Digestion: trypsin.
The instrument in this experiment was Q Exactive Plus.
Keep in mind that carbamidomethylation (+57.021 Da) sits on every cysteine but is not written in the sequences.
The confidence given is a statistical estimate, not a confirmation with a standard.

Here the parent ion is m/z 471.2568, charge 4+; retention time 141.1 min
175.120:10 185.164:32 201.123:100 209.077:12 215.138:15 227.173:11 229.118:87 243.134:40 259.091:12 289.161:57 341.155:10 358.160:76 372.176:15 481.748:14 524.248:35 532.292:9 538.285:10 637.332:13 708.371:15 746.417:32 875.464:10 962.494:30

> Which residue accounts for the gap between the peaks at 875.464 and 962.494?
The spacing comes out at 87.030. That corresponds to serine (S), residue mass 87.032.

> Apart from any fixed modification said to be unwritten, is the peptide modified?
No, nothing to report.

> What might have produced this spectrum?
  SLHDALAVLSETLKDNR, probability 99%

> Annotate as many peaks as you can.
y1 175.120 | y2 289.161 | y4 532.292 | y6 746.417 | y7 875.464 | y8 962.494 | y8²⁺ 481.748 | y9²⁺ 538.285 | b2 201.123 | b5 524.248 | b6 637.332 | b7 708.371 | internal-TL 215.138